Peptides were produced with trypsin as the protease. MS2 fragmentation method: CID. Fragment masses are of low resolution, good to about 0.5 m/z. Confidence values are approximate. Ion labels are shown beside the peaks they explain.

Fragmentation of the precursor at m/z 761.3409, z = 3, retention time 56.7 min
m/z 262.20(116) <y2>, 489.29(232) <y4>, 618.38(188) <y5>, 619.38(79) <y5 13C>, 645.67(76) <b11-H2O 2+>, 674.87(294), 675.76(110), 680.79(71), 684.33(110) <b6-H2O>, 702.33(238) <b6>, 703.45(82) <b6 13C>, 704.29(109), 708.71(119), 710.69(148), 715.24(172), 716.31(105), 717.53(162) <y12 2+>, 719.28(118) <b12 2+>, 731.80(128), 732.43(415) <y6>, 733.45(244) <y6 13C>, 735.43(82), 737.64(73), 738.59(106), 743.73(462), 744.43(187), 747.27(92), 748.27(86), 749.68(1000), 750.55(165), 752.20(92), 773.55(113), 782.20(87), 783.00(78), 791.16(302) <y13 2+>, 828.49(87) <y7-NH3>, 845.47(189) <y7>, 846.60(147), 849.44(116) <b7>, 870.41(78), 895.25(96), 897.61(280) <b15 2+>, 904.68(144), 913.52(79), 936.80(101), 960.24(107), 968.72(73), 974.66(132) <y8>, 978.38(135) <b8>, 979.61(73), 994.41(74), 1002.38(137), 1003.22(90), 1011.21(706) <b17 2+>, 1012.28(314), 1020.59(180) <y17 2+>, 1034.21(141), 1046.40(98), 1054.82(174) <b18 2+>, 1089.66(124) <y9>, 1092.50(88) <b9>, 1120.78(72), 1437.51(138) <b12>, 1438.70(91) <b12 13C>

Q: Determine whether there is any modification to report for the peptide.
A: Negative.

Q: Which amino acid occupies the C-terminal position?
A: Arginine (R).

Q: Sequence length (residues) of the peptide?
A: Peptide length = 19 residues.

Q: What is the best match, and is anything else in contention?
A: EISQDEFENTDELNENLSR (very high, 99%)

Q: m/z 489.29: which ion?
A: Identity of m/z 489.29: y4 - the last 4 residues (NLSR), charge 1+.

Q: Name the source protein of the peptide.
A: TPR repeat (SAMN02745229_00308, A0A1M5QGN3, Butyrivibrio fibrisolvens), residues 221 to 239.

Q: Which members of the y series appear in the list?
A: y2, y4, y5, y6, y7, y8, y9, y12, y13 and y17.